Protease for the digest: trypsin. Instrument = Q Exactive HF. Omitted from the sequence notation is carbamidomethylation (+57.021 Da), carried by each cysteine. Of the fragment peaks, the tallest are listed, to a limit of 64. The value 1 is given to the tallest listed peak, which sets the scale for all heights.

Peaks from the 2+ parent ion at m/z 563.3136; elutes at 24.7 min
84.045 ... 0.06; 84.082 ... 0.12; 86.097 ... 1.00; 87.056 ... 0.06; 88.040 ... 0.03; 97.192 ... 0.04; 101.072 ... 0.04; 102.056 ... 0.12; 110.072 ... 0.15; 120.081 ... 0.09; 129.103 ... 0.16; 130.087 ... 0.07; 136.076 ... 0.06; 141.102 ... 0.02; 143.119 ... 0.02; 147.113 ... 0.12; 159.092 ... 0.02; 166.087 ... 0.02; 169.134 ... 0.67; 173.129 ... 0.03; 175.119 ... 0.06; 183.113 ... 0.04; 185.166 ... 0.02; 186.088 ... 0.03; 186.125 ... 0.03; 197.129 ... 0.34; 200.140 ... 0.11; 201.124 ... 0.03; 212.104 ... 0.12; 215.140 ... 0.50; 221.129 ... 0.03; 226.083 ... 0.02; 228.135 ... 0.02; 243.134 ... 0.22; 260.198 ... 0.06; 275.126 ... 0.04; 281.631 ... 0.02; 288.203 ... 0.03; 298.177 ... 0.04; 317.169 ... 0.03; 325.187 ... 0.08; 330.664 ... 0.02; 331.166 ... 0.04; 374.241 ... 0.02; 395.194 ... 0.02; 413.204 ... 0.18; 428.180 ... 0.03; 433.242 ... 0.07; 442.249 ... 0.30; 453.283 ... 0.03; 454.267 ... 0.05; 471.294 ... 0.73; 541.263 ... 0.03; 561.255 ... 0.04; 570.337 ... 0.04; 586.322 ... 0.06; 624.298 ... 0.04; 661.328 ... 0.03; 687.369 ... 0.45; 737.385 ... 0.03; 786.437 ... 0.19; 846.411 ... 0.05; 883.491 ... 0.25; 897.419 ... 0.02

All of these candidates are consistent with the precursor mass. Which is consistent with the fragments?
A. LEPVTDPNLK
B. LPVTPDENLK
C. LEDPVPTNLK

It is A, LEPVTDPNLK.

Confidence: high
Peaks accounted for: 84.045: imm E-H2O; 84.082: imm K-NH3; 86.097: imm L/I; 87.056: imm N; 88.040: imm D; 102.056: imm E; 129.103: y1-H2O; 130.087: y1-NH3; 147.113: y1; 169.134: int. PV-CO; 173.129: int. VT-CO; 183.113: int. VT-H2O; 197.129: int. PV; 200.140: int. NL-CO; 201.124: int. VT; 212.104: int. PN; 215.140: a2; 228.135: int. NL; 243.134: b2; 260.198: y2; 298.177: int. PVT; 325.187: int. PNL; 374.241: y3; 413.204: int. PVTD; 428.180: int. TDPN; 433.242: y8-H2O²⁺; 442.249: y8²⁺; 453.283: y4-H2O; 454.267: y4-NH3; 471.294: y4; 586.322: y5; 624.298: int. PVTDPN; 687.369: y6; 786.437: y7; 883.491: y8